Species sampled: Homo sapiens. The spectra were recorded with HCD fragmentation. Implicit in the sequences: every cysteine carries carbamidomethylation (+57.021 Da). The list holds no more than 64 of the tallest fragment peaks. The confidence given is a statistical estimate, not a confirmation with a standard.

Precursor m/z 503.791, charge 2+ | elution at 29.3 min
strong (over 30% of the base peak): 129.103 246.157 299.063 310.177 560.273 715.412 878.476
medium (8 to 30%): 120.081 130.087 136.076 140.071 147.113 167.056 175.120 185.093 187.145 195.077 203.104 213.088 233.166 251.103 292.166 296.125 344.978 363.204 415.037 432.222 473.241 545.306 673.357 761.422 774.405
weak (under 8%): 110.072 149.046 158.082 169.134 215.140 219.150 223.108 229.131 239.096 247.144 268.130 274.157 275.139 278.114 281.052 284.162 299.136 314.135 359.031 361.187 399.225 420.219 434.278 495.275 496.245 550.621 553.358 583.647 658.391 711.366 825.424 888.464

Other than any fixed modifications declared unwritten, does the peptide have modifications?
The answer is no.

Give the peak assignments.
y1 at 175.120, y2 at 246.157, y3 at 361.187, y4 at 432.222, y5 at 545.306, y6 at 658.391, y7 at 715.412, y8 at 878.476, b2 at 292.166, b7 at 761.422, y2-NH3 at 229.131, b2-H2O at 274.157, b2-NH3 at 275.139, parent-NH3++ at 495.275, immonium Y at 136.076

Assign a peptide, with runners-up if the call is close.
KYGILADAR - confident, 99%